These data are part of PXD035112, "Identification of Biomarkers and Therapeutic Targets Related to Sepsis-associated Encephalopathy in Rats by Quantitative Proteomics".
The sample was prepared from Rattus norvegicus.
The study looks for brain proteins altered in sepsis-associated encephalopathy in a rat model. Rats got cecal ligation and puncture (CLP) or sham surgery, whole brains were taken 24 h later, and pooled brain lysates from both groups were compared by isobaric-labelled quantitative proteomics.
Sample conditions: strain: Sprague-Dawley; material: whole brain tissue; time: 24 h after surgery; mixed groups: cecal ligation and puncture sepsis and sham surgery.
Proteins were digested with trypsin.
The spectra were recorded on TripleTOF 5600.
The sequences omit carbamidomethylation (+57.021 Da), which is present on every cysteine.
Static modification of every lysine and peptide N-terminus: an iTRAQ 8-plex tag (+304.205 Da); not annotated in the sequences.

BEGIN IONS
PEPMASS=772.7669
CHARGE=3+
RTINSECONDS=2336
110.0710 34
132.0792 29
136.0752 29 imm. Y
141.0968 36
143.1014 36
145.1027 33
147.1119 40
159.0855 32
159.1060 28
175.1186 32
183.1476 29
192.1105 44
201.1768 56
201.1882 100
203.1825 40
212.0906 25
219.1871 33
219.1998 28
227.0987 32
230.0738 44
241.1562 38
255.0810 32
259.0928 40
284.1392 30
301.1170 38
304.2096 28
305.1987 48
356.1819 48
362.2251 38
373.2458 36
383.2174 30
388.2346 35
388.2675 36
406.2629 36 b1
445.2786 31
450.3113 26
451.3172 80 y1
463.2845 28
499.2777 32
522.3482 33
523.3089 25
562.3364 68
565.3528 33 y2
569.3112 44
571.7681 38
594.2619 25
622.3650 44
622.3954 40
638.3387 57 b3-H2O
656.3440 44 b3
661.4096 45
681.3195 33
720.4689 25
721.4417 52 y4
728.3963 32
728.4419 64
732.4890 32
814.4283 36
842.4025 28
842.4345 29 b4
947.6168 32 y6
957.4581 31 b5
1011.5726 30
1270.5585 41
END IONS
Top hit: TYSWDNAQVILVGNK
Match confidence: very likely, 85%
Other contenders: TYSWDNAQVLLVGNK [long shot, 10%]
Modifications: only the fixed ones
Elemental formula: C91[13C]14H166N26[15N]2O30
Backbone bonds with an ion: 8 of 14
Neutral mass: 2315.279 Da
Residues the ladder does not order: Y2-S3, N6-V9, V12-G13